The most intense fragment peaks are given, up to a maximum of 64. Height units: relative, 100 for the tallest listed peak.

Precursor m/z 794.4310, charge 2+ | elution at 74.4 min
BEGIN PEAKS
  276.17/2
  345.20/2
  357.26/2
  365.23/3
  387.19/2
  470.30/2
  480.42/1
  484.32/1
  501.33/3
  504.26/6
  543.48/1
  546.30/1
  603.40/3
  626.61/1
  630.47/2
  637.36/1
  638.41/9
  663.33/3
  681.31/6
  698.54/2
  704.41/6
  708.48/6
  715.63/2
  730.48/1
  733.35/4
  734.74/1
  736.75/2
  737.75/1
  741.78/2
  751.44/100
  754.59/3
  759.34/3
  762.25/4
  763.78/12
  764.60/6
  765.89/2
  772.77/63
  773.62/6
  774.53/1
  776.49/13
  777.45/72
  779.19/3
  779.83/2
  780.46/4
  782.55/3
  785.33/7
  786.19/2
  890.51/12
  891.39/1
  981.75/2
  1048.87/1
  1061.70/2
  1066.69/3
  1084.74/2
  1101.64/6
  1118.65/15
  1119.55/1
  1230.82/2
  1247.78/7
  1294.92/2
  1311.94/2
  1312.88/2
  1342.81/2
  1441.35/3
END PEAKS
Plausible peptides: {"AGVIEGK(+43.01)VSTVEEVK": "fairly high"}
Modified residues: carbamylation on K7
Monoisotopic mass: 1586.8516 Da
Mass error: -2.6 ppm
Explained intensity: 18%
Backbone bonds with an ion: 7 of 14
Fragment matches: 357.26: y(3)-H2O, 470.30: b(5), 504.26: y(4), 603.40: y(5), 681.31: b(7)-NH3, 698.54: b(7), 704.41: y(6), 780.46: b(8)-NH3, 890.51: y(8), 891.39: y(8) 13C, 1061.70: y(9), 1066.69: b(11)-H2O, 1084.74: b(11), 1101.64: y(10)-NH3, 1118.65: y(10), 1119.55: y(10) 13C, 1247.78: y(11)

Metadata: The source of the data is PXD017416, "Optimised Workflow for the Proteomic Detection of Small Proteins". The analysed material came from Bacillus subtilis subsp. subtilis str. 168. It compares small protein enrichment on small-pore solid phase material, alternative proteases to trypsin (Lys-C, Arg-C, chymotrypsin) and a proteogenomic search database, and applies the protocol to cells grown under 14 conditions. Conditions of this sample: strain: 168 trp+; material: cells; extract: Lys-C digest; method: LTQ Orbitrap Elite, CID. Digest: trypsin. The method of fragmentation was CID. Expect fragment mass errors of up to 0.5 m/z.